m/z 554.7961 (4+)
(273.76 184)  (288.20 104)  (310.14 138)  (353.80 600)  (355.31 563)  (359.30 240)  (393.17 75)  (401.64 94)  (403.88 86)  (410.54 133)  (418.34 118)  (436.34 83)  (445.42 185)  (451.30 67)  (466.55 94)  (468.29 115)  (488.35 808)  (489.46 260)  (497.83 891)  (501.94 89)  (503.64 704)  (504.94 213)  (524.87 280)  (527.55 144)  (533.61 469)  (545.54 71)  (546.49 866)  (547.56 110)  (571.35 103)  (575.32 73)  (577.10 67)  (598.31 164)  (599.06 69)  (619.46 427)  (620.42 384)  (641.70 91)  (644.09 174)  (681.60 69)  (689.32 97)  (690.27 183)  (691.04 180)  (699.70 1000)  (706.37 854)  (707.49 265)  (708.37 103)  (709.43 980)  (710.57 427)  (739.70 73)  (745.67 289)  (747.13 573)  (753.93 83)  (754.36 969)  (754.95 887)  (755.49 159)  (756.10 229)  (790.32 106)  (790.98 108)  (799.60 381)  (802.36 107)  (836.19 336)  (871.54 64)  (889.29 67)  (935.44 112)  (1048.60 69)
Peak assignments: 288.20 is y2; 353.80 is y6++; 359.30 is y3; 418.34 is b1; 488.35 is y4; 489.46 is y4 iso1; 546.49 is b2; 547.56 is b2 iso1; 619.46 is y5; 641.70 is y11++; 681.60 is a3; 699.70 is b9++; 706.37 is y6; 707.49 is y6 iso1; 709.43 is b3; 710.57 is b3 iso1; 747.13 is b10-H2O++; 754.36 is y13++; 799.60 is b11++; 836.19 is y14++; 935.44 is b5; 1048.60 is b6
Proposed peptides:
- [TMTpro]-LQYPELFDSLSMEALR, very strong
Modifications: a TMTpro tag on the N-terminus
Formula: C94[13C]7H159N21[15N]2O30S
Precursor mass error: +1.5 ppm
Share of listed intensity explained: 53%
Bonds covered: 11 of 15
Source protein: Retinaldehyde-binding protein 1 (Rlbp1, Q9Z275)
Species: Mus musculus
Observed mass: 2215.155 Da
Order taken from the database: P4-E5, F7-S9, L15-R16

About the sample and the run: Sample origin: Mus musculus. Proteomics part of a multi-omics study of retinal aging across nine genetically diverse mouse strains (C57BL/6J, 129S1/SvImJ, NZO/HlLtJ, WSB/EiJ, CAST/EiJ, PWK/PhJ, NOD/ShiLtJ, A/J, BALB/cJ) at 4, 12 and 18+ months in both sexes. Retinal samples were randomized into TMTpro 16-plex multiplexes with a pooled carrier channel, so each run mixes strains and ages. Experimental condition: material: retina; mixed conditions: nine mouse strains at 4, 12 and 18 months, both sexes, plus pooled carrier channel. The proteins underwent trypsin digestion. Fragmentation was carried out by CID, with Orbitrap Eclipse as the instrument. Fragment masses are of low resolution, good to about 0.5 m/z.